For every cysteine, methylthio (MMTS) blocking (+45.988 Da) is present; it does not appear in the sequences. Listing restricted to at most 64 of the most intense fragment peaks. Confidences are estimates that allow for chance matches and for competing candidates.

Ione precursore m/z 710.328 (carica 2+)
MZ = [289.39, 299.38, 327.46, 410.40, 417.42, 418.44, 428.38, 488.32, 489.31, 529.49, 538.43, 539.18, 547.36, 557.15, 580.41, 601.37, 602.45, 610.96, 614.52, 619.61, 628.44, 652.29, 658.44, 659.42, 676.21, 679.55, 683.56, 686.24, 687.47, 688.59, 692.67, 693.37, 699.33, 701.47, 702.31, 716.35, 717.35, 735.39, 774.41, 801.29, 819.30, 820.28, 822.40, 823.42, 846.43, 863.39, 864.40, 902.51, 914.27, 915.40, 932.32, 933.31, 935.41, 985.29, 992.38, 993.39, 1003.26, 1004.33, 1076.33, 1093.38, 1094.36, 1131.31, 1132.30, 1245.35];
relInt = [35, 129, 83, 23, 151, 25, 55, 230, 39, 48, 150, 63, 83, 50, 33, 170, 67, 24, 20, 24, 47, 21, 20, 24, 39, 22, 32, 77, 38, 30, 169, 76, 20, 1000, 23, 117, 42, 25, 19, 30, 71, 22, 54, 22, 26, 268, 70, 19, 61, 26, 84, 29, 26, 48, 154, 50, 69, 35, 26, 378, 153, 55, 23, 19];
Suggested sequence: YYTEFDLAQNR
Posterior probability: 99%
Also possible: -
Modified residues: none
Molecular formula: C64H90N16O21
Monoisotopic mass: 1418.6466 Da
Share of listed intensity explained: 72%
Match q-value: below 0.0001
Protein match: Peptidase A1 domain-containing protein (BEMITA_LOCUS9366, A0A9P0AFT4)
Residues: 373-383
What each peak is: 417.42: y3, 488.32: y4, 601.37: y5, 716.35: y6, 863.39: y7, 992.38: y8, 1093.38: y9, 547.36: y9++, 557.15: b4, 819.30: b6, 932.32: b7, 1245.35: b10, 699.33: y6-NH3, 846.43: y7-NH3, 538.43: y9-H2O++, 686.24: b5-H2O, 801.29: b6-H2O, 914.27: b7-H2O, 985.29: b8-H2O, 701.47: precursor-H2O++, 418.44: y3 M+1, 489.31: y4 M+1, 602.45: y5 M+1, 717.35: y6 M+1, 820.28: b6 M+1, 864.40: y7 M+1, 915.40: b7-H2O M+1, 933.31: b7 M+1, 993.39: y8 M+1, 1094.36: y9 M+1

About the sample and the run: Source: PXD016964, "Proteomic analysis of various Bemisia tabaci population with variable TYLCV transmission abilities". Sample organism: Bemisia tabaci. Sample conditions: material: whole adult insects; medium: cotton seedlings. Peptides were produced with trypsin as the protease. Spectra from LTQ Orbitrap Velos. The fragment scans are low resolution (about ±0.5 m/z).